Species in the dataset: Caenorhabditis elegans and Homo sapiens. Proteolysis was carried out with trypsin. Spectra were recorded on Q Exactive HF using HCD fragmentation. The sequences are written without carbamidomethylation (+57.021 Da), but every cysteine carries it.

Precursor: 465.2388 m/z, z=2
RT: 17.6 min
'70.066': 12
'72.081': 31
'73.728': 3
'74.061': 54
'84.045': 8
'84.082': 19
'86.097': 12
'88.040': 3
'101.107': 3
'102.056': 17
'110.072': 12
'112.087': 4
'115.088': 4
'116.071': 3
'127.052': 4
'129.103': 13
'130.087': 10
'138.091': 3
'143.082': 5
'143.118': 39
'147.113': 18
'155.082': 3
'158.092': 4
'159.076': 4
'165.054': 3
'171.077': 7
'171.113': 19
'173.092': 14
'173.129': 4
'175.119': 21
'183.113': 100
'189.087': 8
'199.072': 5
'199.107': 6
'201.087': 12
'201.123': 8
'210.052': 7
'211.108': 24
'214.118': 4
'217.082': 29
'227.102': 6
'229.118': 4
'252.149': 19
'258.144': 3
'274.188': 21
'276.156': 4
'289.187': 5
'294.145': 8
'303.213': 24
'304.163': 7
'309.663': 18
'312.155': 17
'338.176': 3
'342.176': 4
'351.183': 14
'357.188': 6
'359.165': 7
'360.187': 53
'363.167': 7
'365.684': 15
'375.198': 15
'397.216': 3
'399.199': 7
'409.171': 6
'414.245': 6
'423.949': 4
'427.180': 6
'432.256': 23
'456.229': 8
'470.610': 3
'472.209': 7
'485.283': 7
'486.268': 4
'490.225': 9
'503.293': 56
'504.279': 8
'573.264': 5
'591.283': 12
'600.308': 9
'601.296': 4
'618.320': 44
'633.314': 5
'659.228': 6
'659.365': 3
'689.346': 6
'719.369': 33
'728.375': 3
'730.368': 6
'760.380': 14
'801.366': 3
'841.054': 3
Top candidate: (-17.03)-QVTDAERK, near certain
PTMs: cyclisation to pyroglutamate on the N-terminus
Chemical formula: C38H64N12O15
Monoisotopic mass: 928.4614 Da
Cleavages seen: 6 of 7
Protein's organism: Caenorhabditis elegans
Order not fixed by the main ion series: Q1-V2
Labelled peaks: 147.113 [y1] | 303.213 [y2] | 432.256 [y3] | 503.293 [y4] | 252.149 [y4++] | 618.320 [y5] | 309.663 [y5++] | 719.369 [y6] | 360.187 [y6++] | 211.108 [b2] | 312.155 [b3] | 427.180 [b4] | 129.103 [y1-H2O] | 130.087 [y1-NH3] | 414.245 [y3-H2O] | 485.283 [y4-H2O] | 486.268 [y4-NH3] | 600.308 [y5-H2O] | 601.296 [y5-NH3] | 351.183 [y6-H2O++] | 294.145 [b3-H2O] | 409.171 [b4-H2O] | 84.045 [a1] | 183.113 [a2] | 456.229 [parent-H2O++] | 173.092 [int(AE-CO)] | 173.129 [int(VT-CO)] | 189.087 [int(TD-CO)] | 199.072 [int(TD-H2O)] | 201.087 [int(AE)] | 201.123 [int(VT)] | 217.082 [int(TD)] | 357.188 [int(AER)] | 72.081 [immonium V] | 74.061 [immonium T] | 84.082 [immonium K-NH3] | 88.040 [immonium D] | 101.107 [immonium K] | 102.056 [immonium E] | 112.087 [immonium R-NH3]